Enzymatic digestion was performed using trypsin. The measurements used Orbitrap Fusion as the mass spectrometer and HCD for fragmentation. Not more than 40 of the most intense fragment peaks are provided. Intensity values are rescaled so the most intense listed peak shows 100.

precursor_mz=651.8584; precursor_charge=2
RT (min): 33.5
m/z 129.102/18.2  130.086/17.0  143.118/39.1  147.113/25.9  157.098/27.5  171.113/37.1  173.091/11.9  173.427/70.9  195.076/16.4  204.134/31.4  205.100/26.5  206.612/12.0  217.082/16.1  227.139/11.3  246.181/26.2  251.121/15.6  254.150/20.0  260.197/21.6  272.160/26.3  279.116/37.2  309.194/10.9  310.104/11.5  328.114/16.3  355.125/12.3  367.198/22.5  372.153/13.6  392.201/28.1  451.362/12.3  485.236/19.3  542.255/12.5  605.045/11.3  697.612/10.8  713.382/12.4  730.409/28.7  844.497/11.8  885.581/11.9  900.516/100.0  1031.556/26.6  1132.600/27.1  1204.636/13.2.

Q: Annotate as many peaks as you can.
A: y1 +K 147.113 | y2 +V 246.181 | y6 730.409 | y8 +GI 900.516 | y9 +M 1031.556 | y10 +T 1132.600 | b2 +VA 171.113 | b3 +T 272.160 | y1-H2O 129.102 | y1-NH3 130.086 | y6-NH3 713.382 | b3-H2O 254.150 | a2 143.118 | int(AT) 173.091 | int(QNE) 372.153 | int(IQNE) 485.236

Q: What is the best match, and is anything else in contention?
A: VATMGIQNEIVK (confidence 99%)

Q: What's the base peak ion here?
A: m/z 900.516 represents y8, namely the last 8 residues (GIQNEIVK), charge 1+.

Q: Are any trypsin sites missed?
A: Count: 0.

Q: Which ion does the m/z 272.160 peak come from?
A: That's b3 at m/z 272.160, in other words the first 3 residues (VAT), charge 1+.

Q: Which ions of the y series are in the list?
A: y1, y2, y6, y8, y9 and y10.